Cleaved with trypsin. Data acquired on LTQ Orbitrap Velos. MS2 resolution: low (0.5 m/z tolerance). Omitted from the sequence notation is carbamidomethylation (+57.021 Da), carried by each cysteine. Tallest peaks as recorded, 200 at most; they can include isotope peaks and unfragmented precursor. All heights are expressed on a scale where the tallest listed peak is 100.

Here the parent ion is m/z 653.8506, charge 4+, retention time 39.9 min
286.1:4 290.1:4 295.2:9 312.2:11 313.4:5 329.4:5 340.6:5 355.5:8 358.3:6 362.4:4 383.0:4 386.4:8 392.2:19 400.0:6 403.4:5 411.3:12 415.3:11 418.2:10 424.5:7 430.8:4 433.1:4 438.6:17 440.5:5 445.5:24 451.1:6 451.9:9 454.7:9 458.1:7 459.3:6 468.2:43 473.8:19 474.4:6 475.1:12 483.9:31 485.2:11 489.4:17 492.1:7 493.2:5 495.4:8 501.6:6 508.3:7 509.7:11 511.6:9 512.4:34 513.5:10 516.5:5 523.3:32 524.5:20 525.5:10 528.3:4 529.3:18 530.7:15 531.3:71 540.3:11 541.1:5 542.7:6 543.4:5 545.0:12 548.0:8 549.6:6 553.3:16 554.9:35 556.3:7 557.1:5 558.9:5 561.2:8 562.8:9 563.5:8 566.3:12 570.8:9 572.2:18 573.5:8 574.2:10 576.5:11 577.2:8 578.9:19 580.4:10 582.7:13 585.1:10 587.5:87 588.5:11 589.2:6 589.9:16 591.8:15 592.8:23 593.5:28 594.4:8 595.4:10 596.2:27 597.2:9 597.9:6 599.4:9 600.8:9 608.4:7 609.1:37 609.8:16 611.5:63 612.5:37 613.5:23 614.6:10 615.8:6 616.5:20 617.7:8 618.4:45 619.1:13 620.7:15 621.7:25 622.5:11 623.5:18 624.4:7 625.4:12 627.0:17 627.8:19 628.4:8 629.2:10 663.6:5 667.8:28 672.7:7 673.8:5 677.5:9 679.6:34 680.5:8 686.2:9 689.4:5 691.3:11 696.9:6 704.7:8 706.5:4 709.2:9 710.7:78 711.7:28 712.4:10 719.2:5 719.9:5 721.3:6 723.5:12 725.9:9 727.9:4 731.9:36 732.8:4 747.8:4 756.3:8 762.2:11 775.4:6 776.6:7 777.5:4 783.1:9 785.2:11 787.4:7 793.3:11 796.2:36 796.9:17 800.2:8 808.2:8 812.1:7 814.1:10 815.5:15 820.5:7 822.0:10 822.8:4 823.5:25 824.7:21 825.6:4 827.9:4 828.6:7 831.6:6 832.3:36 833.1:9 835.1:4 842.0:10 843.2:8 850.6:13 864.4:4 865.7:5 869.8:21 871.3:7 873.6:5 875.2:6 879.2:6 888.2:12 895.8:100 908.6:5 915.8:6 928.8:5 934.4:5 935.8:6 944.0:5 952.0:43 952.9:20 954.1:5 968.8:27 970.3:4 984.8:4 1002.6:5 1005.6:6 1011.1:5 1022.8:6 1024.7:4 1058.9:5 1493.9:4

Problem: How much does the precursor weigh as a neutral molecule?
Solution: 2611.373 Da, calculated as (m/z − 1.00728) × 4.

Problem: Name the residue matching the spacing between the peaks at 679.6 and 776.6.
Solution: Gap of 97.0 observed, consistent with residue mass 97.1 for proline (P).

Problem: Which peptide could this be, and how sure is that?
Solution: RAVAGSHPVAVQCQEAQLVVTVHR (very strong)

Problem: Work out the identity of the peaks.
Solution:
312.2 y2 +HR
411.3 y3 +V
512.4 y4 +T
611.5 y5 +V
710.7 y6 +V
1022.8 y9 +AQL
869.8 y15^2
679.6 b7
776.6 b8 +P
438.6 b9^2 +V
587.5 b12^2 +AVQ
667.8 b13^2 +C
731.9 b14^2 +Q
531.3 b15^3 +E
554.9 b16^3 +A
895.8 b17^2 +Q
523.3 b11^2 or y13^3
796.2 b15^2 or y22^3
952.0 b18^2 or y8
513.5 y4+i
680.5 b7+i
711.7 y6+i

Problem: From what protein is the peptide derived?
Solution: Zona pellucida sperm-binding protein 3 (ZP3, P79762), residues 46 to 69.

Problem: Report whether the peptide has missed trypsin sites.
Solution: Uncut after R1; total 1.